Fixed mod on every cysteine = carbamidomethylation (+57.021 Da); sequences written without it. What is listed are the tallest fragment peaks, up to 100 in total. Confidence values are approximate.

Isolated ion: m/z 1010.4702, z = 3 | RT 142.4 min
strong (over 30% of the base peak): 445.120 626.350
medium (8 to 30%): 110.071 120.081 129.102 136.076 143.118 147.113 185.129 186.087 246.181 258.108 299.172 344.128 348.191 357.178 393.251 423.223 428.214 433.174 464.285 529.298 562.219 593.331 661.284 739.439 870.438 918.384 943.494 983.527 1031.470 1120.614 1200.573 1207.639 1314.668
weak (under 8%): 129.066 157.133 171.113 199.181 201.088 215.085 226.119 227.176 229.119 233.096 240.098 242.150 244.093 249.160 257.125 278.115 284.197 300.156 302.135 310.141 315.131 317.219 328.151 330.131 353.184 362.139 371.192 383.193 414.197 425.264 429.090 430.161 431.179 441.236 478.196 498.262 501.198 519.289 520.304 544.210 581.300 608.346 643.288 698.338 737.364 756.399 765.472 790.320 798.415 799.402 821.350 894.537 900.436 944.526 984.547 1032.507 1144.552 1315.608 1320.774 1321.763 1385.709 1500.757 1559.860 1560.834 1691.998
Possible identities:
1. MTEAEVEQLLAGQEDANGCINYEAFVK (prob. 99%)
Modifications: only the fixed ones; Theoretical neutral mass: 3028.3794 Da; Matched intensity: 35%; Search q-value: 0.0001; Taxon: Homo sapiens; Order taken from the database: M1-T2, A11-N17, G18-C19
Matched peaks: 120.081: imm. F, 129.102: y1-H2O, 136.076: imm. Y, 147.113: y1, 215.085: b2-H2O, 233.096: b2, 242.150: int(LAG), 246.181: y2, 257.125: int(AGQ), 300.156: int(AEV), 302.135: int(TEA), 315.131: int(GQE), 330.131: int(EAE), 344.128: b3-H2O, 353.184: int(EQL-H2O), 357.178: int(VEQ), 362.139: b3, 371.192: int(EQL), 393.251: y3, 431.179: int(TEAE), 433.174: b4, 464.285: y4, 478.196: int(NYEA), 544.210: b5-H2O, 562.219: b5, 593.331: y5, 661.284: b6, 756.399: y6, 790.320: b7, 870.438: y7, 918.384: b8, 983.527: y8, 1031.470: b9, 1144.552: b10, 1200.573: y10

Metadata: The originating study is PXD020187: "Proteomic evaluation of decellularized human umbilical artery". Derived from Homo sapiens. Recorded for this sample: material: umbilical artery; treatment: native (not decellularized). The digestion used trypsin. Measured on LTQ (HCD).